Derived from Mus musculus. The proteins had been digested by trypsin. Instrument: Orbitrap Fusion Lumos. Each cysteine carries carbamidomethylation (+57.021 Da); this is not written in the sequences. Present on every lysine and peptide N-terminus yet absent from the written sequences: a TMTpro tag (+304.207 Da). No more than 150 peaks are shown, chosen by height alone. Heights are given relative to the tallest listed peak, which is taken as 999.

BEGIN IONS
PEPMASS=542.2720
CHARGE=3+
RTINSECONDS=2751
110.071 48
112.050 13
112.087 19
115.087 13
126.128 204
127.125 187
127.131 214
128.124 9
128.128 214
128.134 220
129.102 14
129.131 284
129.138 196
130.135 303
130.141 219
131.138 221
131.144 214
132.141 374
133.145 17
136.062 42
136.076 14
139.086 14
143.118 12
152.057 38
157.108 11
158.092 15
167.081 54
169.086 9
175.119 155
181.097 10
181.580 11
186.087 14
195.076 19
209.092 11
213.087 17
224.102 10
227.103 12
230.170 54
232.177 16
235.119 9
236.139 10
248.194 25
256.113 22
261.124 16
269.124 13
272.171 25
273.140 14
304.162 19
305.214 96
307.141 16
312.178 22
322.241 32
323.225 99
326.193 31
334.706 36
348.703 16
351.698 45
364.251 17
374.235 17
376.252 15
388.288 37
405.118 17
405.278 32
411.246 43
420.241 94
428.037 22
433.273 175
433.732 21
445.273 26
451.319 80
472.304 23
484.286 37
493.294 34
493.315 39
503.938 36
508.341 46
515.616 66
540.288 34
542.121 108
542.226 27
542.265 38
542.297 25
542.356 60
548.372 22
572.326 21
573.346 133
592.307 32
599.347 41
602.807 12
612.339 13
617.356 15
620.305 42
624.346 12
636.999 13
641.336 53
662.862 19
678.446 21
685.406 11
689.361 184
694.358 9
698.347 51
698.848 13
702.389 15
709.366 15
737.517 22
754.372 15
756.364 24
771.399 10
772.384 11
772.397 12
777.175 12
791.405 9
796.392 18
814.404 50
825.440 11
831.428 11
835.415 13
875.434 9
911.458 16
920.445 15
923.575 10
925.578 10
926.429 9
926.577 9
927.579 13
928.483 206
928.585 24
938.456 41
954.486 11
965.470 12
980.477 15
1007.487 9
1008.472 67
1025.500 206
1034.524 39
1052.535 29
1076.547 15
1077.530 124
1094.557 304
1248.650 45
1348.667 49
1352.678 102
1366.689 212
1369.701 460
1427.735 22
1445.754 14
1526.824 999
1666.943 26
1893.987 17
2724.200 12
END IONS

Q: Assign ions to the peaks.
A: immonium R-NH3 at 112.087; reporter ion at 126.128; reporter ion at 127.125; reporter ion at 127.131; reporter ion at 128.124; reporter ion at 128.128; reporter ion at 128.134; reporter ion at 129.131; reporter ion at 129.138; reporter ion at 130.135; reporter ion at 130.141; reporter ion at 131.138; reporter ion at 131.144; reporter ion at 132.141; reporter ion at 133.145; y1-H2O at 157.108; y1-NH3 at 158.092; y1 at 175.119; y2 at 304.162; cleaved tag at 305.214; y5^2 at 351.698; a1 at 405.278; b1 at 433.273; y4 at 573.346; b3-H3PO4 at 599.347; b8-H3PO4^2 at 612.339; y5 at 702.389; PEELRE internal at 754.372; y6-NH3 at 814.404; b5-H3PO4 at 825.440; y6 at 831.428; y7-NH3 at 911.458; y7 at 928.483; b6-H3PO4 at 954.486; y9-H3PO4 at 1094.557

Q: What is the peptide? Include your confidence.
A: QPS(+79.97)PEELRER (near certain)

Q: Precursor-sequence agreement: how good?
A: 0.0 ppm, based on a calculated m/z of 542.2720.